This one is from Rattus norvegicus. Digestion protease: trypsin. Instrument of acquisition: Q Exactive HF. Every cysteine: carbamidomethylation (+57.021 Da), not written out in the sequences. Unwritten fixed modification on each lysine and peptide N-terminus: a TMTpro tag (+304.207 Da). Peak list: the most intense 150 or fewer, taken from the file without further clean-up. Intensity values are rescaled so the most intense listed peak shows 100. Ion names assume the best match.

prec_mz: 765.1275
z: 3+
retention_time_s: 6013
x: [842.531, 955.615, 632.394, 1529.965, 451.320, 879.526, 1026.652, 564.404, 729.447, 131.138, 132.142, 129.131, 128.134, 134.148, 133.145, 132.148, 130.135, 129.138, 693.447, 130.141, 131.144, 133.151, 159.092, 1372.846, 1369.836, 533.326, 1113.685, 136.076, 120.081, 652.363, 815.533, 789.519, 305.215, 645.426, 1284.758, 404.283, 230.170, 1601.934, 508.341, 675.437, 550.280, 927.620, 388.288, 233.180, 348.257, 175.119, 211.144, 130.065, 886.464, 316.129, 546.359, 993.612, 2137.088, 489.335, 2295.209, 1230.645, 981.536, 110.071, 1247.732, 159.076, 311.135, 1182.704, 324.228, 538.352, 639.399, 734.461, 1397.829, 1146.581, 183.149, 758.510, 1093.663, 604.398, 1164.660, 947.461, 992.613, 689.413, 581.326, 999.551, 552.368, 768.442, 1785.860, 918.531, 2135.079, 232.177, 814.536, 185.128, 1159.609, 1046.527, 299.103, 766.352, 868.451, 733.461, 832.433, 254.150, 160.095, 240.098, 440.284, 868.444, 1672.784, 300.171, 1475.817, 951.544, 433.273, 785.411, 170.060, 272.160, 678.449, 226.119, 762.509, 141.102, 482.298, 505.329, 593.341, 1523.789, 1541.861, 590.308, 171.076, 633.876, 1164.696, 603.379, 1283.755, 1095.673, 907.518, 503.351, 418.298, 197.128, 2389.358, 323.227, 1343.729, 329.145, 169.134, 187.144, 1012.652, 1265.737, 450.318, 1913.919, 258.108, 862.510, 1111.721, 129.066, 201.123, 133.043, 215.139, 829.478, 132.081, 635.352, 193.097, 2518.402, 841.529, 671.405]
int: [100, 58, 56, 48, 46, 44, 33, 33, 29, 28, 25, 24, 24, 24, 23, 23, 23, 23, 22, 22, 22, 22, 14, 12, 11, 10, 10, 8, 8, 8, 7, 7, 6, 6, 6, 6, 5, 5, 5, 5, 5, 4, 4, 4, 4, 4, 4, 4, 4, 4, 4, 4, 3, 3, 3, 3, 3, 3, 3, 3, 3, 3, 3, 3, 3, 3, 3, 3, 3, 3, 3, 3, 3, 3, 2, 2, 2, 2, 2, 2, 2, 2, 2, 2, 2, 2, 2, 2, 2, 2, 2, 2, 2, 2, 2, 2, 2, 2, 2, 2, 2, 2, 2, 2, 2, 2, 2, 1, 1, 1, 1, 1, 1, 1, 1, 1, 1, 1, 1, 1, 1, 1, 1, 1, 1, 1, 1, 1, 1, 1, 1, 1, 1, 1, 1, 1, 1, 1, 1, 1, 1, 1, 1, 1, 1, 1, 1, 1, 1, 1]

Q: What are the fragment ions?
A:
- 451.320: y1
- 564.404: y2
- 693.447: y3
- 879.526: y4
- 992.613: y5
- 1093.663: y6
- 404.283: b1
- 533.326: b2
- 632.394: b3
- 729.447: b4
- 842.531: b5
- 955.615: b6
- 1026.652: b7
- 1113.685: b8
- 675.437: y3-H2O
- 1095.673: b8-H2O
- 1182.704: b9-H2O
- 1283.755: b10-H2O
- 505.329: a2
- 604.398: a3
- 814.536: a5
- 927.620: a6
- 159.076: AS internal
- 169.134: VP-CO internal
- 183.149: PL-CO internal
- 185.128: IA internal
- 187.144: TI-CO internal
- 197.128: VP internal
- 211.144: PL internal
- 215.139: TI internal
- 254.150: IAS-H2O internal
- 272.160: IAS internal
- 300.171: IW internal
- 316.129: WE internal
- 324.228: PLI internal
- 482.298: PLIAS internal
- 159.092: immonium W
- 305.215: tag ion
- 128.134: reporter
- 129.131: reporter
- 129.138: reporter
- 130.135: reporter
- 130.141: reporter
- 131.138: reporter
- 131.144: reporter
- 132.142: reporter
- 132.148: reporter
- 133.145: reporter
- 133.151: reporter
- 134.148: reporter
- 160.095: immonium W isotope

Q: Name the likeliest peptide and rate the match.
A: VEVPLIASSTIWEIK
P(correct): 99%

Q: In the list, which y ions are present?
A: y1, y2, y3, y4, y5 and y6.

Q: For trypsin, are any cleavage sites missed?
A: No missed sites.

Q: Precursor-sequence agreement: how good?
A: The calculated value is m/z 765.1269, and the resulting error is +0.7 ppm.

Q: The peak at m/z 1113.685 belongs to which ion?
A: m/z 1113.685 corresponds to b8, i.e. the first 8 residues (VEVPLIAS), charge 1+.